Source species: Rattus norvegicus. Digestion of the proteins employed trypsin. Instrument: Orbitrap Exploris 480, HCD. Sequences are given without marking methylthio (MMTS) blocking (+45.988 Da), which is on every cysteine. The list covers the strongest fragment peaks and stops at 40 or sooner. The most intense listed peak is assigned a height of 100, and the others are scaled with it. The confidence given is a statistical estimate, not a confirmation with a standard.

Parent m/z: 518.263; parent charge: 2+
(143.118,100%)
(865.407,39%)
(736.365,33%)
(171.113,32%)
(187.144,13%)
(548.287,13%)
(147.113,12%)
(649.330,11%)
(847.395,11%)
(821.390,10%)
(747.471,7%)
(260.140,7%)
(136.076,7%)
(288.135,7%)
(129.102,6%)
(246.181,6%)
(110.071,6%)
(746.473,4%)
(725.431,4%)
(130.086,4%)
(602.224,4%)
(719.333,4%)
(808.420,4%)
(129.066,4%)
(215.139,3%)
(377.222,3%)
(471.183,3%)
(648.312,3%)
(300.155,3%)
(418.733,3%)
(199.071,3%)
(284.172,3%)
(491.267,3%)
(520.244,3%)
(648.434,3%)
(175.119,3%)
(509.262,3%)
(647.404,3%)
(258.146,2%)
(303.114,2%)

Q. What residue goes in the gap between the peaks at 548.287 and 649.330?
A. Gap of 101.043 observed, consistent with residue mass 101.048 for threonine (T).

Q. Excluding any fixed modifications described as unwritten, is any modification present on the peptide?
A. No, none.

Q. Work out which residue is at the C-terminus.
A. The residue is lysine (K).

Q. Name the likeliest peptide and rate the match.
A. GIESTGNMVK (confidence 0.99)

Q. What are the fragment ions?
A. 147.113 -> y1; 246.181 -> y2; 377.222 -> y3; 491.267 -> y4; 548.287 -> y5; 649.330 -> y6; 736.365 -> y7; 865.407 -> y8; 171.113 -> b2; 300.155 -> b3; 129.102 -> y1-H2O; 130.086 -> y1-NH3; 719.333 -> y7-NH3; 847.395 -> y8-H2O; 143.118 -> a2; 303.114 -> internal GNM

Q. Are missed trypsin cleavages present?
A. None present.

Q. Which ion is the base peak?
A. The signal at m/z 143.118 is annotated a2: the first 2 residues (GI), charge 1+, minus CO.

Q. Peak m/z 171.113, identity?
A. Ion b2 is the peak at m/z 171.113: the first 2 residues (GI), charge 1+.

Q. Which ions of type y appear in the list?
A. y1, y2, y3, y4, y5, y6, y7 and y8.